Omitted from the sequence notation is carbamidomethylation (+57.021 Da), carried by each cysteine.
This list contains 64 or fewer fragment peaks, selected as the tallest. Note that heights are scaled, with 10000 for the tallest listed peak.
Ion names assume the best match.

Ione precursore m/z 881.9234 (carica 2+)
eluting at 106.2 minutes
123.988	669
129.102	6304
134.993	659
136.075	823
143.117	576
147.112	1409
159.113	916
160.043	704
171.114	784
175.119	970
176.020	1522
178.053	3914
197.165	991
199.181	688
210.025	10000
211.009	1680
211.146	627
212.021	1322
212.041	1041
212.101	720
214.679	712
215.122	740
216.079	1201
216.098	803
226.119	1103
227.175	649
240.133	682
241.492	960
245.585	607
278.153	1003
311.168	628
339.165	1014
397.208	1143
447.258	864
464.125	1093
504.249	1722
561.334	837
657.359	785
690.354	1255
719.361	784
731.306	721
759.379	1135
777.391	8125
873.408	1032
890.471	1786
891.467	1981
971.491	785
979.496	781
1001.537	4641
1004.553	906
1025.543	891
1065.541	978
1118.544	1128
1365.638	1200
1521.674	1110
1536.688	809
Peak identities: y(1) +K = 147.112; y(2) +M = 278.153; y(4) +PE = 504.249; y(13) = 1521.674; y(1)-H2O = 129.102; prec-NH3^2+ = 873.408; immonium Y = 136.075
Candidate: KIMASDYFTTTPEMK (confidence 90%)
Mods: none
Molecular formula: C78H123N17O25S2
Calculated mass: 1761.8317 Da
Mass error: +0.3 ppm
Residues the ladder does not order: K1-I2, M3-T11, P12-E13

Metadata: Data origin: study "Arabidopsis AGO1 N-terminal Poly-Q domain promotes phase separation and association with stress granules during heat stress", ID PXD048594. The sample originates from Arabidopsis thaliana. Digest: trypsin. Spectra from Q Exactive Plus.